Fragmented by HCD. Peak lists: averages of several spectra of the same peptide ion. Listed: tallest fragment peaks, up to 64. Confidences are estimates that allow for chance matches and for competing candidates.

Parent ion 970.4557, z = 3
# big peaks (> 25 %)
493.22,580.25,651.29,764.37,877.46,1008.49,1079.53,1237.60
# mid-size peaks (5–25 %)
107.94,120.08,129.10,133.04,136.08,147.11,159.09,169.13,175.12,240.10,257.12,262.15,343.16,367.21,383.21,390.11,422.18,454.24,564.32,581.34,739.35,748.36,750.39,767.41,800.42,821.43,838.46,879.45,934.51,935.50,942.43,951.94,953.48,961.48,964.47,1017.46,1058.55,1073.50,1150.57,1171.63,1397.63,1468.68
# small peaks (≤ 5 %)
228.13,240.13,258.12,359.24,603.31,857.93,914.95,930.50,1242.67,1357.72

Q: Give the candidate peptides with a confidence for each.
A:
- QQKPVWALC[Carbamidomethyl]NDTAC[Carbamidomethyl]SAAMLLASAC[Carbamidomethyl]SR [firm, 99%]

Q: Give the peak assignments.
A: 133.04 immonium C(cam); 159.09 immonium W; 175.12 y1; 240.10 b2-NH3; 257.12 b2; 258.12 int(WA); 262.15 y2; 367.21 b3-H2O; 383.21 int(PVW); 390.11 int(C[Carbamidomethyl]ND); 422.18 y3; 454.24 int(PVWA); 493.22 y4; 564.32 b5-NH3; 580.25 y5; 581.34 b5; 651.29 y6; 750.39 b6-NH3; 764.37 y7; 821.43 b7-NH3; 838.46 b7; 877.46 y8; 934.51 b8-NH3; 942.43 b17-H2O 2+; 1008.49 y9; 1073.50 b19 2+; 1079.53 y10; 1150.57 y11; 1237.60 y12; 1397.63 y13; 1468.68 y14

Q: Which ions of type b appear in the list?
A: b2, b5, b7 and b19.

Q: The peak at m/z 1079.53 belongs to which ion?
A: The peak at m/z 1079.53 is y10: the last 10 residues (AMLLASACSR), charge 1+.